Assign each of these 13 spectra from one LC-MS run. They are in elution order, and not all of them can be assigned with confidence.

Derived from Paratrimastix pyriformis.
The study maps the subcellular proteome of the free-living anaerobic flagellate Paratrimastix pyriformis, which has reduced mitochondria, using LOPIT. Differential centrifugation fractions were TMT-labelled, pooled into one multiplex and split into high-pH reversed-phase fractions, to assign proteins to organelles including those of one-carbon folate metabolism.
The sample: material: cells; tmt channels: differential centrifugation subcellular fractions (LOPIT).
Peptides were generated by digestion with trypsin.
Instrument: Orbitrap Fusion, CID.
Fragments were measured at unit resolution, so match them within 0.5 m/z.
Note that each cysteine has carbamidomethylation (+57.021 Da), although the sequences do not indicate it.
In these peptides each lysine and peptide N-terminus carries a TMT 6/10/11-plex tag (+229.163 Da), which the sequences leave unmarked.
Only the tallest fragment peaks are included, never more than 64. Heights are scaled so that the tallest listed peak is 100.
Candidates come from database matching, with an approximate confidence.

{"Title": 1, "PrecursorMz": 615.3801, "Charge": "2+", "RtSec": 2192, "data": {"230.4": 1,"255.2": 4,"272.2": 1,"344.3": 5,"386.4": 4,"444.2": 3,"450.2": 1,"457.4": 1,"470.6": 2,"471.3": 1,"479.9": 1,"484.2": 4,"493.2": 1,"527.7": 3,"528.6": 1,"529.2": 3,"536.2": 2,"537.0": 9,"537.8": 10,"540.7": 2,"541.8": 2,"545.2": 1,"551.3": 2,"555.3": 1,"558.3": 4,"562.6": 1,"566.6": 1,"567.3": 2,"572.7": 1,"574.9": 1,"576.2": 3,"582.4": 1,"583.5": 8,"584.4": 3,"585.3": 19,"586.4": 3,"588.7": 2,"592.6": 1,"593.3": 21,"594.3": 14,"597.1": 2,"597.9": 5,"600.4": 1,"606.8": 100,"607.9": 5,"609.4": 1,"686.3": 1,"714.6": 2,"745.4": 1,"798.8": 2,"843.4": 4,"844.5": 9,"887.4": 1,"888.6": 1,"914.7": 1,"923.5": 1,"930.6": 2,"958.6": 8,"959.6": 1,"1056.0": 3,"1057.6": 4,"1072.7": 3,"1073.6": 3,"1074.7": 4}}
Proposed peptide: RVVTTTAPR
Conf.: 99%
Fragment ions: {"255.2": "y2-NH3", "386.4": "b1", "444.2": "y4", "567.3": "b3-NH3", "606.8": "precursor-H2O²⁺", "844.5": "y8", "930.6": "a7", "958.6": "b7", "959.6": "b7 isotope"}

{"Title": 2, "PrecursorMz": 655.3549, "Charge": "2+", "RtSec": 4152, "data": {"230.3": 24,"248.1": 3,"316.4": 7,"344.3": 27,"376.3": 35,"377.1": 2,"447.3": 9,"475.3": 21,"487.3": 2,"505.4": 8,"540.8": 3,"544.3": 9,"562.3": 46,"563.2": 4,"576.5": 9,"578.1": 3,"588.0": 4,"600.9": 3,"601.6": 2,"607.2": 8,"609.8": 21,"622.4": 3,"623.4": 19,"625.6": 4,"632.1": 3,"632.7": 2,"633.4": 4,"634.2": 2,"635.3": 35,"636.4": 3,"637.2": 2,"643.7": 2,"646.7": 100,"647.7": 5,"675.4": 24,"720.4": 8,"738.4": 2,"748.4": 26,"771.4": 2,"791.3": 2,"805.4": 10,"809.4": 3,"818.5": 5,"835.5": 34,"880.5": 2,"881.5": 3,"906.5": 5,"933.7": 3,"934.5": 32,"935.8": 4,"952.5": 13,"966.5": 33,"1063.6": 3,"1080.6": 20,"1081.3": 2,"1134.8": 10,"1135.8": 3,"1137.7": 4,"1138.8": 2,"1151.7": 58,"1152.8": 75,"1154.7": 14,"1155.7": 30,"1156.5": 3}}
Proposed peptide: NMCIGEK
Conf.: 99%
Fragment ions: {"316.4": "a1", "344.3": "b1", "376.3": "y1", "447.3": "a2", "475.3": "b2", "487.3": "y2-H2O", "505.4": "y2", "544.3": "y3-H2O", "562.3": "y3", "563.2": "y3 isotope", "607.2": "a3", "635.3": "b3", "636.4": "b3 isotope", "646.7": "precursor-H2O²⁺", "675.4": "y4", "720.4": "a4", "748.4": "b4", "805.4": "b5", "818.5": "y5-NH3", "835.5": "y5", "906.5": "a6", "934.5": "b6", "966.5": "y6"}

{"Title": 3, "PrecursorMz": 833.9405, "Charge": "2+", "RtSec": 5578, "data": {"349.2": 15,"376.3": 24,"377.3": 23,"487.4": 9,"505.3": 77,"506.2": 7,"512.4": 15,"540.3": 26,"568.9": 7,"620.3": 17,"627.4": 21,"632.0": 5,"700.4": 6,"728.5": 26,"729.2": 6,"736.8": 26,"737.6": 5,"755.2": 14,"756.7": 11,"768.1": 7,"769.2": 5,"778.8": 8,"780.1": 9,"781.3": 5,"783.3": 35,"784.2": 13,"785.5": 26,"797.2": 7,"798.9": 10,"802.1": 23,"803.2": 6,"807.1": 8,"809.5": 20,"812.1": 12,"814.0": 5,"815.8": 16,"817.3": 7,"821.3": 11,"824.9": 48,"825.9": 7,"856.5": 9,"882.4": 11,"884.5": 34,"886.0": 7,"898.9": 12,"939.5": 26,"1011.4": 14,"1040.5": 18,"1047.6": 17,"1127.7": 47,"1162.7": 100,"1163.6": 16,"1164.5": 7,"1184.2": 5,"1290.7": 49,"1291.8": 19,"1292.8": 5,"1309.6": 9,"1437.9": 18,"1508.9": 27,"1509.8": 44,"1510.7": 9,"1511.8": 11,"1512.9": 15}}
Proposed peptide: FYSTGVYDEK
Conf.: 99%
Fragment ions: {"349.2": "a1", "376.3": "y1", "487.4": "y2-H2O", "505.3": "y2", "506.2": "y2 isotope", "512.4": "a2", "540.3": "b2", "620.3": "y3", "627.4": "b3", "700.4": "a4", "728.5": "b4", "783.3": "y4", "784.2": "y4 isotope", "785.5": "b5", "824.9": "precursor-H2O²⁺", "856.5": "a6", "882.4": "y5", "884.5": "b6", "939.5": "y6", "1040.5": "y7", "1047.6": "b7", "1127.7": "y8", "1162.7": "b8", "1163.6": "b8 isotope", "1290.7": "y9"}

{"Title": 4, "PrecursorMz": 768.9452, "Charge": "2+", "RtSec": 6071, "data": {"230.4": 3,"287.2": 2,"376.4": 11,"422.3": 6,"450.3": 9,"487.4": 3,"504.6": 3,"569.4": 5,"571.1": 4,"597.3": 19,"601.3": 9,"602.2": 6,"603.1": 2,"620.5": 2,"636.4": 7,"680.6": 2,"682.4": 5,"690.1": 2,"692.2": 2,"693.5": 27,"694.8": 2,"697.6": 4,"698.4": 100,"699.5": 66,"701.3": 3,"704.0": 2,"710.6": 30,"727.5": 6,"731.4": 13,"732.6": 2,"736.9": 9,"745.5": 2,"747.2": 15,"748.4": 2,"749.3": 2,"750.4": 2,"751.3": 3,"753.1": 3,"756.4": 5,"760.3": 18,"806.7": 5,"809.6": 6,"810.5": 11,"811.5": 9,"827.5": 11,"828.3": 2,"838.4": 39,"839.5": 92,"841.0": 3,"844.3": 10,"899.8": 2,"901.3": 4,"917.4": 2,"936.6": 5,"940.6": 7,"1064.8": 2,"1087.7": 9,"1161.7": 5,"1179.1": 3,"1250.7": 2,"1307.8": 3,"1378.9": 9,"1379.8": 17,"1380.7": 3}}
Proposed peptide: GYFLQ[Deamidated]PPQK
Conf.: 85%
Also possible: GYFLQPPQ[Deamidated]K (confidence 5%)
The peaks do not settle the modification site.
Fragment ions, taking the likeliest candidate: {"287.2": "b1", "376.4": "y1", "422.3": "a2", "450.3": "b2", "487.4": "y2-NH3", "569.4": "a3", "597.3": "b3", "601.3": "y3", "680.6": "y4-H2O", "682.4": "a4", "693.5": "b4-NH3", "698.4": "y4", "710.6": "b4", "760.3": "precursor-H2O²⁺", "809.6": "y5-H2O", "810.5": "y5-NH3", "827.5": "y5", "828.3": "y5 isotope", "839.5": "b5", "936.6": "b6", "940.6": "y6", "1087.7": "y7", "1161.7": "b8", "1250.7": "y8"}

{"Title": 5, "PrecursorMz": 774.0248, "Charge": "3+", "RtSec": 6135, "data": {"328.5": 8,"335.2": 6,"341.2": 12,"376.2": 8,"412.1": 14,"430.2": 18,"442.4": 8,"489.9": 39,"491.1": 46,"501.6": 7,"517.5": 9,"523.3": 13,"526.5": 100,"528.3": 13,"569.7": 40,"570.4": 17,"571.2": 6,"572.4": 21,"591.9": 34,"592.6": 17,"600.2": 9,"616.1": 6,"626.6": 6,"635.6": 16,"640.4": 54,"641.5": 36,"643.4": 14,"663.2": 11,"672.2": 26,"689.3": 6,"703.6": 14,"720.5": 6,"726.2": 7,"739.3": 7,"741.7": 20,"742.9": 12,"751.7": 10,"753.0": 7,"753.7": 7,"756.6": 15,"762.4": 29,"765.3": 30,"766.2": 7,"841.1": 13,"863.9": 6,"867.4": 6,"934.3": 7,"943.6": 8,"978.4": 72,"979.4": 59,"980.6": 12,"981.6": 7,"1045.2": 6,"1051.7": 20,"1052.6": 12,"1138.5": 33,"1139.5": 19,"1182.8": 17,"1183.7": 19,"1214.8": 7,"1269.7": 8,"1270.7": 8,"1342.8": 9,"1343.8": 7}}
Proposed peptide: SIPLPNEAMCPDDQSTCR
Conf.: 99%
Fragment ions: {"335.2": "y2", "430.2": "b2", "489.9": "y8²⁺", "523.3": "y4", "526.5": "b8²⁺", "569.7": "y9²⁺", "591.9": "b9²⁺", "635.6": "y10²⁺", "640.4": "b4", "672.2": "b10²⁺", "841.1": "y14²⁺", "978.4": "y8", "1051.7": "b8", "1052.6": "b8 isotope", "1138.5": "y9", "1139.5": "y9 isotope", "1182.8": "b9", "1269.7": "y10", "1270.7": "y10 isotope", "1342.8": "b10", "1343.8": "b10 isotope"}

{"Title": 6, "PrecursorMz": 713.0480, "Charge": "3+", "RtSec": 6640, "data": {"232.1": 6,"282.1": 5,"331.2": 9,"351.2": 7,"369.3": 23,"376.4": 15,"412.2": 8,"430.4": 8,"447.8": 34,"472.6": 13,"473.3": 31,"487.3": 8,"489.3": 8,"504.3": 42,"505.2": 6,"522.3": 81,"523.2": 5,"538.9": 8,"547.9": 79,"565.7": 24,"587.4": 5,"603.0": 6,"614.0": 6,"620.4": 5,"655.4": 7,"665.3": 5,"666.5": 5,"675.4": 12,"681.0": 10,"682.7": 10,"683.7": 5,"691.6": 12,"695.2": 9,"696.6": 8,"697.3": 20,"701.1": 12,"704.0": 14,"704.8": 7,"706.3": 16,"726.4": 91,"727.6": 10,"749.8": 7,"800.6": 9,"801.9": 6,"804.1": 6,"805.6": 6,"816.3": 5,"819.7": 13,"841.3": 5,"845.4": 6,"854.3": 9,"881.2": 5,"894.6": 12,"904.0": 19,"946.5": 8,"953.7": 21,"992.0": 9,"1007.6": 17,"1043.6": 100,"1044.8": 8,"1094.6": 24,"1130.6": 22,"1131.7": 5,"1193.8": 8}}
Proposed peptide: AADPAAPALSPN[Deamidated]GCALVVGR
Conf.: 90%
Fragment ions: {"232.1": "y2", "331.2": "y3", "430.4": "y4", "447.8": "b8²⁺", "487.3": "b3", "504.3": "b9²⁺", "522.3": "y10²⁺", "538.9": "b10-H2O²⁺", "547.9": "b10²⁺", "565.7": "y11²⁺", "587.4": "b11-H2O²⁺", "655.4": "b5", "682.7": "b13²⁺", "706.3": "y14²⁺", "726.4": "b6", "727.6": "b6 isotope", "805.6": "b7-H2O", "894.6": "b8", "904.0": "b17²⁺", "946.5": "y9", "953.7": "b18²⁺", "1007.6": "b9", "1043.6": "y10", "1094.6": "b10", "1130.6": "y11", "1131.7": "y11 isotope"}

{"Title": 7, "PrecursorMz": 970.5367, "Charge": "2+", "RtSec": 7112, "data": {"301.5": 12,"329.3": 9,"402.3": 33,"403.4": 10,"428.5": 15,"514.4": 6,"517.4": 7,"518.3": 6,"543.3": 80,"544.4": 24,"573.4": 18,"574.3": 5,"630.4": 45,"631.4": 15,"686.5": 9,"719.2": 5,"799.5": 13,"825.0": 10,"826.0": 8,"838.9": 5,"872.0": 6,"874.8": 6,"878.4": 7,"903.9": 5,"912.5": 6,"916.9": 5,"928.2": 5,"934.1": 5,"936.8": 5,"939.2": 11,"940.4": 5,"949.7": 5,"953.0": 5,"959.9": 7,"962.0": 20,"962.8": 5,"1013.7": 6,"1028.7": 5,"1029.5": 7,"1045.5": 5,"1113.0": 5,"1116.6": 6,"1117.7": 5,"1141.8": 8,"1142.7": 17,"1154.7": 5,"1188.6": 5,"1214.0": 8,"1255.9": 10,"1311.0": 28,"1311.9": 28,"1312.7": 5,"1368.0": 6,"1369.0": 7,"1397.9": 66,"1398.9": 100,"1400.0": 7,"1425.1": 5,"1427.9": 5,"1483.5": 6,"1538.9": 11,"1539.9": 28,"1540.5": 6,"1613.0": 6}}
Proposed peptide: VVDPAIANSVDLN[Deamidated]NIR
Conf.: 95%
Fragment ions: {"301.5": "a1", "329.3": "b1", "402.3": "y3", "403.4": "y3 isotope", "428.5": "b2", "517.4": "y4", "543.3": "b3", "544.4": "b3 isotope", "630.4": "y5", "631.4": "y5 isotope", "1028.7": "y9-NH3", "1045.5": "y9", "1116.6": "y10", "1117.7": "y10 isotope", "1311.0": "b11", "1311.9": "b11 isotope", "1397.9": "y13", "1538.9": "b13"}

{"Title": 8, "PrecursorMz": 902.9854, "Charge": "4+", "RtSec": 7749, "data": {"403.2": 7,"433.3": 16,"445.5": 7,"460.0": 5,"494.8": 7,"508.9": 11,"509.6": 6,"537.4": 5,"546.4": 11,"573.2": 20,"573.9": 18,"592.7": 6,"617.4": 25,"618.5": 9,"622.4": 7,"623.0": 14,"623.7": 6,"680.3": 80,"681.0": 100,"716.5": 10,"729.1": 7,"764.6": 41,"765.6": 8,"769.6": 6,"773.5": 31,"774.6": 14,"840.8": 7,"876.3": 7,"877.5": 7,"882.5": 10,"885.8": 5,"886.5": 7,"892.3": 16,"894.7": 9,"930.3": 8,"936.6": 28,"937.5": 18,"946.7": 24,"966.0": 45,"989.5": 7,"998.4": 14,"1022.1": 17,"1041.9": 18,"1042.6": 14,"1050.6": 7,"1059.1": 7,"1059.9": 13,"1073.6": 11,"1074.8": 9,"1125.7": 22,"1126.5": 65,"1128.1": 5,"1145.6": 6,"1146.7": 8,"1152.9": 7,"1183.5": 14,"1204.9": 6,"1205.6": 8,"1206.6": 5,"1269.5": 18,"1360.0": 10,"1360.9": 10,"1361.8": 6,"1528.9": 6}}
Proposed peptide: KGCIVEVDPAPYAAWYEQHYGVALGK
Conf.: 99%
Fragment ions: {"433.3": "y2", "508.9": "b5²⁺", "537.4": "y8²⁺", "546.4": "y3", "573.2": "b6²⁺", "617.4": "y4", "618.5": "y4 isotope", "623.0": "b7²⁺", "680.3": "b8²⁺", "716.5": "y5", "729.1": "b9²⁺", "764.6": "b10²⁺", "773.5": "y6", "774.6": "y6 isotope", "894.7": "b12²⁺", "936.6": "y7", "937.5": "y7 isotope", "966.0": "b14²⁺", "998.4": "b22³⁺", "1022.1": "b23³⁺", "1041.9": "y16²⁺", "1059.9": "b24³⁺", "1073.6": "y8", "1074.8": "y8 isotope", "1125.7": "y18²⁺", "1145.6": "b6", "1183.5": "y19²⁺", "1204.9": "b17²⁺"}

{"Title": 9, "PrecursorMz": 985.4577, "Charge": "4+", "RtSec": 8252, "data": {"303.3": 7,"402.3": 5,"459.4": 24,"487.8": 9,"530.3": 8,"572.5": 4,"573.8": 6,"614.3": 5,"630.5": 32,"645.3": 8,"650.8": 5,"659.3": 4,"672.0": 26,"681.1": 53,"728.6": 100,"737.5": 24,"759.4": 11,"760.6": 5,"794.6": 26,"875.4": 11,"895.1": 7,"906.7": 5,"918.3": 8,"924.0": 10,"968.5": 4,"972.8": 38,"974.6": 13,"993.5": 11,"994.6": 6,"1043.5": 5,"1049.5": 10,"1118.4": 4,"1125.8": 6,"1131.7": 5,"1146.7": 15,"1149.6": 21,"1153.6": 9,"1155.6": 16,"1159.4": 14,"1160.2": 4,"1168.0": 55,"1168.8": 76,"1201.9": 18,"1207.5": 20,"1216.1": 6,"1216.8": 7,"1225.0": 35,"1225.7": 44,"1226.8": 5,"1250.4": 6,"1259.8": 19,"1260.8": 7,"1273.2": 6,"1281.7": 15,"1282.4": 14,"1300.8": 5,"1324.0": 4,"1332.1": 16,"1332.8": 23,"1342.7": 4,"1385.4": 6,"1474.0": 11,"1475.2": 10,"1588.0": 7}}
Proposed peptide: GITASTDVGDITLNPCGTM[Oxidation]TGDSQFCSFNDAGVQR isolated at M+1
Conf.: 98%
Fragment ions: {"303.3": "y2", "402.3": "y3", "459.4": "y4", "487.8": "b8²⁺", "530.3": "y5", "572.5": "b4", "630.5": "b11²⁺", "645.3": "y6", "659.3": "b5", "681.1": "b12²⁺", "737.5": "b13²⁺", "759.4": "y7", "794.6": "b14²⁺", "895.1": "y16²⁺", "906.7": "y8", "968.5": "y17²⁺", "974.6": "b8", "993.5": "y9", "994.6": "y9 isotope", "1146.7": "b10", "1153.6": "y10", "1259.8": "b11", "1260.8": "b11 isotope", "1300.8": "y11", "1332.8": "a12", "1342.7": "b12-H2O", "1474.0": "b13 or y27-H2O²⁺", "1588.0": "b14"}

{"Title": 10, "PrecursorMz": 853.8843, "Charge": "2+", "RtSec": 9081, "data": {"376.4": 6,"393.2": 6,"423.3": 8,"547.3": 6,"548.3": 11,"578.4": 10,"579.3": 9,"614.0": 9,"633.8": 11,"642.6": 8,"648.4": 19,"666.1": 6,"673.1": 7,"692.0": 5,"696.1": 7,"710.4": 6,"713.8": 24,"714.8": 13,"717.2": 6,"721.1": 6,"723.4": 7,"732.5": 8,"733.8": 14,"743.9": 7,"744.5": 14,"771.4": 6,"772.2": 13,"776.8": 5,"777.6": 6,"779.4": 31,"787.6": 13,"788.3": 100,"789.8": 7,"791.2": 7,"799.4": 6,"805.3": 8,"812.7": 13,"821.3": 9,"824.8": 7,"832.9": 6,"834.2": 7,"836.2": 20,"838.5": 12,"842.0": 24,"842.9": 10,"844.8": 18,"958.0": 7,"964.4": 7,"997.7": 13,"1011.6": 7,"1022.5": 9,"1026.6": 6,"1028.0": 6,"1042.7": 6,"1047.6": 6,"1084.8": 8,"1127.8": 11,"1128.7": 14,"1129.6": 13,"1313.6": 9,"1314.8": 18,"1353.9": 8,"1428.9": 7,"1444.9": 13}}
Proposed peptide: FGLYDGEDGTCLM
Conf.: 60%
Also possible: something unlisted (confidence 40%)
Fragment ions: {"423.3": "y3", "547.3": "b3", "696.1": "y6", "710.4": "b4", "844.8": "precursor-H2O²⁺", "1011.6": "b7"}

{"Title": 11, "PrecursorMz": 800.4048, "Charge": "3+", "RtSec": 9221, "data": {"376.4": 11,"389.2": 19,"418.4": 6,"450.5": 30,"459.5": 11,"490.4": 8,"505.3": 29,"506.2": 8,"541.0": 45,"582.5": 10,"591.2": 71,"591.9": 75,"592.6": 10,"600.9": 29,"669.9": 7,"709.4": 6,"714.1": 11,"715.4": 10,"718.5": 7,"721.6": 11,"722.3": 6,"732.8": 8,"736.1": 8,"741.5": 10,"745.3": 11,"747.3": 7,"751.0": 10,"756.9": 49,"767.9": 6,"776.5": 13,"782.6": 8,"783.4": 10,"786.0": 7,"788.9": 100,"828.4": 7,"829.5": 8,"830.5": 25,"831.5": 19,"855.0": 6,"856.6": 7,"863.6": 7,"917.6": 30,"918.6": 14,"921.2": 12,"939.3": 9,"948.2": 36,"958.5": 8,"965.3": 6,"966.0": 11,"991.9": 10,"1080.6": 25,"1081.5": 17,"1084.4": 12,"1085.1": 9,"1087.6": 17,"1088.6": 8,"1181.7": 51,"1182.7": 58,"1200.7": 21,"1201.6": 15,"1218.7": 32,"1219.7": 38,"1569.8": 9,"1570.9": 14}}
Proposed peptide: SEWLTAYTPYQPEVSQGTL
Conf.: 90%
Fragment ions: {"459.5": "b6²⁺", "505.3": "y5", "506.2": "y5 isotope", "541.0": "b7²⁺", "715.4": "y7-H2O", "721.6": "b10²⁺", "776.5": "b11-H2O²⁺", "828.4": "b5-H2O", "830.5": "y8", "917.6": "b6", "918.6": "b6 isotope", "939.3": "b14-H2O²⁺", "948.2": "b14²⁺", "958.5": "y9", "991.9": "b15²⁺", "1080.6": "b7", "1081.5": "b7 isotope", "1084.4": "b17²⁺", "1181.7": "b8", "1200.7": "y11-H2O", "1201.6": "y11-H2O isotope", "1218.7": "y11", "1569.8": "b11"}

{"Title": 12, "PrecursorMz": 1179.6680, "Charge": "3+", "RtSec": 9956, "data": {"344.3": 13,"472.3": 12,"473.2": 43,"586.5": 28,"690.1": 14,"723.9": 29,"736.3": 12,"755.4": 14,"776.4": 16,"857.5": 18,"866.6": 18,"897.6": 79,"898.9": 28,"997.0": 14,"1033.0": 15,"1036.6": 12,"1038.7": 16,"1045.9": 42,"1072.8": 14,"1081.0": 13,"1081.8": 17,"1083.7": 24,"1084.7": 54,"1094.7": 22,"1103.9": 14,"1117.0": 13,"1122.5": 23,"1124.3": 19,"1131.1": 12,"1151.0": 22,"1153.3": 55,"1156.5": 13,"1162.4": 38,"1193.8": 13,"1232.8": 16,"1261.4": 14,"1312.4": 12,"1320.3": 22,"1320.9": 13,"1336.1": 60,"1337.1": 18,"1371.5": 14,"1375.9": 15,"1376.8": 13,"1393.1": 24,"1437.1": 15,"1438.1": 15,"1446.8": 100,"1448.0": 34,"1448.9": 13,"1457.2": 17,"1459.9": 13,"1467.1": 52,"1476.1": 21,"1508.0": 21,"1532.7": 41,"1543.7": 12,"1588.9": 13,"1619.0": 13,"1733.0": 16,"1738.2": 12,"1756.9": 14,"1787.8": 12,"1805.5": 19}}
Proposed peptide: NPPPIVNPADMAPTSPSIATPLEVPTLLPK isolated at M+1
Conf.: 90%
Fragment ions: {"344.3": "b1", "473.2": "y2", "586.5": "y3", "857.5": "b15-H2O²⁺", "866.6": "b15²⁺", "897.6": "y6", "997.0": "y17²⁺ or y7", "1045.9": "y18²⁺", "1320.3": "b24²⁺", "1336.1": "y10", "1337.1": "y10 isotope", "1375.9": "b11", "1376.8": "b11 isotope", "1437.1": "y11", "1438.1": "y11 isotope", "1446.8": "b12", "1467.1": "b27-H2O²⁺", "1476.1": "b27²⁺", "1508.0": "y12", "1532.7": "b28²⁺", "1543.7": "b13"}

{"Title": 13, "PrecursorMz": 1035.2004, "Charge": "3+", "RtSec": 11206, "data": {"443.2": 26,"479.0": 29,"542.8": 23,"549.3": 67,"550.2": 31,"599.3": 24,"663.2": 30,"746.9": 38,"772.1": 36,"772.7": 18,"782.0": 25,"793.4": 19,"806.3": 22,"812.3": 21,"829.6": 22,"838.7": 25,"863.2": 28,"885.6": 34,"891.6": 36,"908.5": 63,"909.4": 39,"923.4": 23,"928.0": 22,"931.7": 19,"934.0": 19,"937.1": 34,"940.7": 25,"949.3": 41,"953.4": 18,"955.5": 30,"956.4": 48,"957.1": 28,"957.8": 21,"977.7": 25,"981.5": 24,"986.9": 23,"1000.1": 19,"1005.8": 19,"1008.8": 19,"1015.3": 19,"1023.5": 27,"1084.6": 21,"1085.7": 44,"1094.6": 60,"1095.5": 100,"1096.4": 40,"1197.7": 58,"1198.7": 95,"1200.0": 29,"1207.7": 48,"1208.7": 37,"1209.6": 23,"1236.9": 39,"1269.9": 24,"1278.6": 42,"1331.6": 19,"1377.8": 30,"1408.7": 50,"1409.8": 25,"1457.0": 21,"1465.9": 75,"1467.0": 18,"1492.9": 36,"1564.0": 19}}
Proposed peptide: MPENALAQINDLAN[Deamidated]GILGEDMINFLR isolated at M+1
Conf.: 85%
Also possible: something unlisted (confidence 15%)
Fragment ions: {"479.0": "b7²⁺", "549.3": "y4", "550.2": "y4 isotope", "746.9": "y13²⁺", "793.4": "y6", "806.3": "b13²⁺", "885.6": "b6", "908.5": "y7", "909.4": "y7 isotope", "953.4": "y17²⁺", "1084.6": "b8", "1094.6": "y9", "1197.7": "b9", "1207.7": "y10", "1208.7": "y10 isotope", "1377.8": "y12", "1492.9": "y13", "1564.0": "y14"}